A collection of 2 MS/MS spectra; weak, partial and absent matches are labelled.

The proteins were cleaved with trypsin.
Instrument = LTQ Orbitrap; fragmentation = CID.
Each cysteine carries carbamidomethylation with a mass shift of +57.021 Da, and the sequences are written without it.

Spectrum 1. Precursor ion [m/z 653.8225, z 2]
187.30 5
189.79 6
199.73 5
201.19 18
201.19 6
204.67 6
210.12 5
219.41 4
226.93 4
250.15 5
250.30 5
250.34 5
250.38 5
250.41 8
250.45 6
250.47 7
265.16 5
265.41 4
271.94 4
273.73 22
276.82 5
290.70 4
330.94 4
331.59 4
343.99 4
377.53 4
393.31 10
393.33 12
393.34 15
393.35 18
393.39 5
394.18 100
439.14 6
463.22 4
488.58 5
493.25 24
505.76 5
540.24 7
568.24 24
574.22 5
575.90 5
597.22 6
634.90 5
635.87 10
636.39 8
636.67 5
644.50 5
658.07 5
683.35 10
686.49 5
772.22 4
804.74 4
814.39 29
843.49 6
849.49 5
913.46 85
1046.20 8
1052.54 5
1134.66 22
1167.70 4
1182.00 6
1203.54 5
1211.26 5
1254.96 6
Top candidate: no reliable match

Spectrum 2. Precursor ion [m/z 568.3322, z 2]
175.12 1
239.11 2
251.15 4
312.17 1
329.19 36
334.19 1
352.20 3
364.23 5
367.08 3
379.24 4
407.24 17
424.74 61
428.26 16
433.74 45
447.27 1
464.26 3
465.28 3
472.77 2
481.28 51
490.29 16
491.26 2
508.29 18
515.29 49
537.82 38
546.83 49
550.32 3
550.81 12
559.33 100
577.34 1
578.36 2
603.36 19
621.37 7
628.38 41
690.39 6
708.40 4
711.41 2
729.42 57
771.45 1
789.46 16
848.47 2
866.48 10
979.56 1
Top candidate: (+43.01)-LIILHSSPGR
Confidence in the match: very low
Alternatives: VVAHGVEVAVR (very low)
Labelled peaks (best match): y1+ (175.12); int(LH) (251.15); y3-NH3+ (312.17); y3+ (329.19); int(ILH) (364.23); y8-H2O++ (424.74); y8++ (433.74); y9++ (490.29); prec-H2O++ (559.33); b7-H2O+ (789.46); y8-H2O+ (848.47); y8+ (866.48); y9+ (979.56)